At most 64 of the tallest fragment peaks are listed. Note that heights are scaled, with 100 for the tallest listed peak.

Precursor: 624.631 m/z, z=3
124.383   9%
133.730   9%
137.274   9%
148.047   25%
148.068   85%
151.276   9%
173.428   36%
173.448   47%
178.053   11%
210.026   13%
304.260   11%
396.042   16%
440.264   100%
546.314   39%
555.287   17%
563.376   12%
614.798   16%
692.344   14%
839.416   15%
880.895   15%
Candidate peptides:
1) NGGSNTLNFQFHDPAPR, probability 90%
Chemical formula: C81H118N26O26
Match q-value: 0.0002
Protein: Vinexin (Sorbs3, Q9R1Z8)
Position in protein: 89-105
Protein's organism: Mus musculus
Marked peaks: 440.26 y4; 555.29 y5; 614.80 y10(2+); 692.34 y6; 839.42 y7

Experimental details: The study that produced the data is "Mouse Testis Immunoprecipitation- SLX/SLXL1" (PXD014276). The origin of the sample is Mus musculus. Peptides were generated by digestion with trypsin. Precursors were fragmented using HCD.